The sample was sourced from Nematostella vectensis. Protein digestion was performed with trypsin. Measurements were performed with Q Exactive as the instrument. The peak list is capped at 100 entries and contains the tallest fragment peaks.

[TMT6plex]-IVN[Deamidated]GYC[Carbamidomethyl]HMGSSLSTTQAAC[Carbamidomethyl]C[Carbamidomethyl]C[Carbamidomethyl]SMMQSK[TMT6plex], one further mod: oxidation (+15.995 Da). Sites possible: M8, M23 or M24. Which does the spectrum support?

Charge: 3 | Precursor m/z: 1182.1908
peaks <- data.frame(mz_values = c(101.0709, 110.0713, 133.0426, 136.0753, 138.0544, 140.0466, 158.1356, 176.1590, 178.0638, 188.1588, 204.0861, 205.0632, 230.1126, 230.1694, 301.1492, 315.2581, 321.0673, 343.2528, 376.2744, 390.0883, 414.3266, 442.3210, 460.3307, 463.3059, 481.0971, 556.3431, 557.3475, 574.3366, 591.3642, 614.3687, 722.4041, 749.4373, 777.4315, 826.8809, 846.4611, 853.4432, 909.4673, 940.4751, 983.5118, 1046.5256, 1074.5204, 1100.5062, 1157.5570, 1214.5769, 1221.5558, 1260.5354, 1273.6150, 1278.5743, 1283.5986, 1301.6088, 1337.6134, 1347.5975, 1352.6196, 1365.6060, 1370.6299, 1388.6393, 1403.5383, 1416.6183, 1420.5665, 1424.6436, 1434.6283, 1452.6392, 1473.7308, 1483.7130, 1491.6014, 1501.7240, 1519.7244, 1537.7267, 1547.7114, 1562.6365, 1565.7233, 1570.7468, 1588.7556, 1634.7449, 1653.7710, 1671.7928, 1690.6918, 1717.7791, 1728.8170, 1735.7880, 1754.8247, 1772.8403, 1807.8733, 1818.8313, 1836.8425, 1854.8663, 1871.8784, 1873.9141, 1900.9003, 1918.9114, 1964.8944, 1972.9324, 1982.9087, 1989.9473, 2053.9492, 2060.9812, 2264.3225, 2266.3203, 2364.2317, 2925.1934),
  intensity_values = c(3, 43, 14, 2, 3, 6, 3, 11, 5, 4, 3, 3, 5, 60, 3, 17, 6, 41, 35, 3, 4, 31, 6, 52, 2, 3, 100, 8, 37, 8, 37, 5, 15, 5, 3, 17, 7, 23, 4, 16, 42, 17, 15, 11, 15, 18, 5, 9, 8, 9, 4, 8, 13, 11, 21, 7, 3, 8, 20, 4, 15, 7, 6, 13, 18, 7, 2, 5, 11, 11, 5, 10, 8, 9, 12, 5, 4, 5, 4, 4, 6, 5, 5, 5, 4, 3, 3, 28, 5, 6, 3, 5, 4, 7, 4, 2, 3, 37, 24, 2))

The modification resides on M8; written in full, [TMT6plex]-IVN[Deamidated]GYC[Carbamidomethyl]HM[Oxidation]GSSLSTTQAAC[Carbamidomethyl]C[Carbamidomethyl]C[Carbamidomethyl]SMMQSK[TMT6plex]. For y6 at 940.4751, y9 at 1420.5665 and y10 at 1491.6014, M8 gives a match and placement on M23 gives none. The ions y4 at 722.4041, y6 at 940.4751 and y9 at 1420.5665 fit M8 and not M24.

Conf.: 0.99
Fragment matches:
  557.3475 b3
  230.1694 tag ion
  463.3059 y2
  110.0713 immonium H
  1074.5204 b7
  343.2528 b1
  591.3642 y3
  722.4041 y4
  376.2744 y1
  442.3210 b2
  940.4751 y6
  1420.5665 y9
  1491.6014 y10
  1260.5354 y8
  853.4432 y5
  1100.5062 y7
  315.2581 a1
  1046.5256 a7
  1434.6283 b11-H2O
  1157.5570 b8-CH4SO
  777.4315 b5
  1221.5558 b8
  133.0426 immonium C(cam)
  1562.6365 y11
  1547.7114 b12-H2O
  1365.6060 b10
  1214.5769 b9-CH4SO
  1278.5743 b9
  1301.6088 b10-CH4SO
  1634.7449 b13-H2O
  614.3687 b4
  574.3366 y3-NH3
  1588.7556 b13-CH4SO
  1347.5975 b10-H2O
  1501.7240 b12-CH4SO
  1388.6393 b11-CH4SO
  1989.9473 b17-CH4SO
  1452.6392 b11
  1918.9114 b16-CH4SO
  321.0673 internal-C[Carbamidomethyl]C[Carbamidomethyl]
  826.8809 b13++
  230.1126 internal-TQ
  749.4373 a5
  1565.7233 b12
  1537.7267 a12
  1836.8425 b15-H2O
  1690.6918 y12
  414.3266 a2
  1982.9087 b16
  1735.7880 b14-H2O
  1337.6134 a10
  2053.9492 b17
  1424.6436 a11
  1964.8944 b16-H2O
  101.0709 immonium Q
  301.1492 internal-TQA
  205.0632 internal-M[Oxidation]G
  1403.5383 y9-NH3
  136.0753 immonium Y
  481.0971 internal-C[Carbamidomethyl]C[Carbamidomethyl]C[Carbamidomethyl]
  2060.9812 b18-CH4SO